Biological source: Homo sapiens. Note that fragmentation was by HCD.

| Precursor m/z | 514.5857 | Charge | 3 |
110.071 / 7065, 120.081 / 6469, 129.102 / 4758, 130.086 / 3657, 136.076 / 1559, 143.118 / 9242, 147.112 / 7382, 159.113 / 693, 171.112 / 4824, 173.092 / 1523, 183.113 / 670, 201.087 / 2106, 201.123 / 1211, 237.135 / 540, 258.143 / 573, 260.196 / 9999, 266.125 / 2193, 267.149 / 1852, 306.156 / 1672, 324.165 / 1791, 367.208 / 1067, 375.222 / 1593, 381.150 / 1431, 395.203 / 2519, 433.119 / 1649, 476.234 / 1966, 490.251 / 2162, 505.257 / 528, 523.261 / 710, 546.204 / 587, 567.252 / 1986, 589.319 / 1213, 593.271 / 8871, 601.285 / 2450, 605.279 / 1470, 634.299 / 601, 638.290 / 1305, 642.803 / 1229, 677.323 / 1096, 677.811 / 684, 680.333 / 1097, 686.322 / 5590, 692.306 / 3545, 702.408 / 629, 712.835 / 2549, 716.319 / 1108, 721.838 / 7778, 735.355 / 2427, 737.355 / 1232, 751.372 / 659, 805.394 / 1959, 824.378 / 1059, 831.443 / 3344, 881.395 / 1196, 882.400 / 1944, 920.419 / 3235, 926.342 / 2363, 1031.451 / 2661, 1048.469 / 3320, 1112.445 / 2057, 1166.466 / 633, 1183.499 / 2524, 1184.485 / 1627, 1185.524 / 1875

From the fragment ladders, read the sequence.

With a charge of 3+, the precursor at m/z 514.5857 amounts to 1540.735 Da as a neutral molecule.

y ions in order from the C-terminus, measured from water plus a proton (19.018):
y1 147.112: +128.094 = K
y2 260.196: +113.084 = L/I
y3 375.222: +115.026 = D
y4 490.251: +115.029 = D
y5 605.279: +115.028 = D
y6 692.306: +87.027 = S
y7 805.394: +113.088 = L/I
y8 920.419: +115.025 = D
y9 1048.469: +128.050 = Q
y10 1185.524: +137.055 = H
Final y -> MH+: 356.22 = residues left unassigned

From a start of one proton (1.007), the b ions read from the N-terminal end:
b2 171.112: +170.105 = possibly A + V, or G + L/I
b3 258.143: +87.031 = S
b? 737.355: +479.212 = residues left unassigned

b 258.143 plus y 1185.524 differs from the neutral mass plus two protons by 99.08 = V

Sequence with mass gaps: [170.105 Da]SVHQDLSDDDLK. L stands for leucine or isoleucine, which have the same mass.

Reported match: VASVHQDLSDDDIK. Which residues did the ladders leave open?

170.105 Da is VA, whose residues add up to 170.106.
The peptide's calculated mass is 1540.737 Da.

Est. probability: 99%
Fragment matches: y2 at 260.196, a2 at 143.118, y10^2 at 593.271, y13^2 at 721.838, y1 at 147.112, imm. H at 110.071, y12^2 at 686.322, b2 at 171.112, y1-H2O at 129.102, y1-NH3 at 130.086, y6 at 692.306, y9 at 1048.469, y8 at 920.419, y9-NH3 at 1031.451, y13-H2O^2 at 712.835, int ASVH at 395.203, int HQ at 266.125, y4 at 490.251, y7 at 805.394, y10 at 1185.524, int SVH at 324.165, int SVH-H2O at 306.156, int SDDD at 433.119, y3 at 375.222, y5 at 605.279, int HQD at 381.150, b7 at 737.355, y11^2 at 642.803, int LS at 201.123, y12-H2O^2 at 677.323, y12-NH3^2 at 677.811, int LS-H2O at 183.113, y11-NH3^2 at 634.299, b3 at 258.143, int VH at 237.135